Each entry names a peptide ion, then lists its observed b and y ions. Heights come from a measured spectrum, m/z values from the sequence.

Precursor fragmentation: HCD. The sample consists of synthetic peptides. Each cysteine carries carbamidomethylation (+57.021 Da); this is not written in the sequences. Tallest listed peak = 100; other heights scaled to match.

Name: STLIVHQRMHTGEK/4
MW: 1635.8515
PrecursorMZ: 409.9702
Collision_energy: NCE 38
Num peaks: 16
147.113 100 y1
167.092 11 y3²⁺
189.087 36 b2
276.155 14 y2
286.145 9 y5²⁺
333.177 66 y3
375.186 30 y9³⁺
434.225 74 y4
493.745 25 y8²⁺
562.275 60 y9²⁺
571.283 28 y5
611.809 30 y10²⁺
668.351 12 y11²⁺
702.324 13 y6
858.425 19 y7
986.484 27 y8

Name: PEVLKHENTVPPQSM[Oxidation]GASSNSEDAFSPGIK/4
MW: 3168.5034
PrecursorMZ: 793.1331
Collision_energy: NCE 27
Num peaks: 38
147.113 8 y1
227.103 12 b2
317.218 3 y3
326.171 6 b3
414.271 40 y4
415.559 2 b11³⁺
439.255 3 b4
474.251 3 b8²⁺
501.303 31 y5
519.607 6 b14³⁺
524.775 14 b9²⁺
568.619 4 b15³⁺
574.309 100 b10²⁺
587.626 17 b16³⁺
611.305 3 b17³⁺
622.835 7 b11²⁺
648.372 24 y6
719.409 18 y7
735.391 18 b13²⁺
736.351 11 b21³⁺
778.907 13 b14²⁺
817.708 5 b23³⁺
834.436 42 y8
841.387 4 b24³⁺
852.425 4 b15²⁺
880.935 4 b16²⁺
916.454 13 b17²⁺
947.495 4 b8
963.478 20 y9
981.810 11 y28³⁺
1011.957 11 y20²⁺
1050.510 22 y10
1060.507 7 b20²⁺
1061.491 5 y21²⁺
1147.611 37 b10
1164.553 11 y11
1251.585 10 y12
1338.617 14 y13

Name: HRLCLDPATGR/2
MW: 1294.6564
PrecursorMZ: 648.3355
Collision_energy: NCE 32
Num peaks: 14
175.119 8 y1
294.167 3 b2
398.200 1 b6²⁺
407.251 1 b3
446.727 1 b7²⁺
482.245 1 b8²⁺
501.278 100 y5
532.769 1 b9²⁺
616.305 3 y6
680.366 1 b5
795.393 86 b6
889.420 1 y8
963.483 1 b8
1002.504 9 y9

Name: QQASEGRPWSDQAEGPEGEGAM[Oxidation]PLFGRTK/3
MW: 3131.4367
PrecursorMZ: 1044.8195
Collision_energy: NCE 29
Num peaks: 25
257.124 23 b2
328.162 10 b3
409.748 8 y7²⁺
461.283 30 y4
547.295 17 y10²⁺
608.352 23 y5
640.327 24 y12²⁺
753.375 36 y14²⁺
757.359 14 b7
781.885 54 y15²⁺
818.488 100 y7
846.406 15 y16²⁺
881.925 13 y17²⁺
945.954 12 y18²⁺
965.524 11 y8
1003.468 13 y19²⁺
1040.491 24 b9
1093.582 25 y10
1188.550 14 y22²⁺
1242.550 17 b11
1279.646 14 y12
1403.148 14 y26²⁺
1438.667 27 y27²⁺
1562.763 13 y15
1570.688 28 b14

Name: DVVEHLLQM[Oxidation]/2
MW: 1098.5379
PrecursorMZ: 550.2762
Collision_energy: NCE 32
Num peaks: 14
166.053 100 y1
215.103 38 b2
294.112 17 y2
314.171 5 b3
407.196 6 y3
443.214 4 b4
520.280 4 y4
580.273 38 b5
657.339 9 y5
693.357 57 b6
786.381 8 y6
806.441 34 b7
885.450 30 y7
934.499 19 b8